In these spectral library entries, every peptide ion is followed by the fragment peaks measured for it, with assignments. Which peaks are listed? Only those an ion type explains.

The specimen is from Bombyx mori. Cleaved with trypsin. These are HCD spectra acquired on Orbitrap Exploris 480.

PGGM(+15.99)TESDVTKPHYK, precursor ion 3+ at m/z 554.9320
155.082 22 b2
212.104 15 b3
292.166 7 y2-H2O
310.177 60 y2
359.139 17 b4
398.181 10 int PHY
436.754 9 y7(2+)
442.179 16 b5-H2O
447.236 17 y3
460.189 10 b5
494.275 9 y8(2+)
526.280 14 y4-H2O
533.600 11 p-CH4SO(3+)
537.790 14 y9(2+)
544.288 100 y4
589.226 11 b6
652.831 7 y11(2+)
672.388 19 y5
677.311 11 b13(2+)
727.289 19 b8-CH4SO
773.278 7 b8-H2O
773.434 46 y6
791.287 55 b8
872.509 14 y7
890.364 7 b9
987.535 13 y8
1074.563 24 y9
Chance of being right: 98%

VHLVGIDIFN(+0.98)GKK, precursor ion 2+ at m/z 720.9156
209.140 18 a2
237.135 100 b2
315.206 6 y3-NH3
332.232 17 y3
350.220 58 b3
594.329 13 y5
671.383 11 y12(2+)
707.411 10 y6
822.433 6 y7
974.530 7 y9-H2O
992.544 32 y9
1073.603 7 y10-H2O
1091.614 31 y10
1186.684 8 y11-H2O
1204.696 34 y11
Chance of being right: 95%

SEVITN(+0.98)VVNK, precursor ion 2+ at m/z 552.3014
129.103 26 y1-H2O
130.087 8 y1-NH3
147.113 17 y1
185.165 44 int VI-CO
186.124 3 int VN-CO
187.145 3 int IT-CO
189.087 53 a2
197.129 3 int IT-H2O
201.124 6 int EV-CO
213.160 12 int VI
214.119 3 int VN
215.140 3 int IT
217.082 100 b2
229.120 3 int EV
243.144 4 y2-H2O
244.130 7 y2-NH3
261.156 27 y2
288.156 3 a3
298.141 3 b3-H2O
316.151 34 b3
330.168 6 int ITN(+0.98)
360.225 16 y3
401.242 5 a4
411.222 2 b4-H2O
415.223 7 int TN(+0.98)VV
429.239 12 b4
459.296 8 y4
574.324 8 y5
675.369 34 y6
788.454 25 y7
887.526 15 y8
Chance of being right: 99%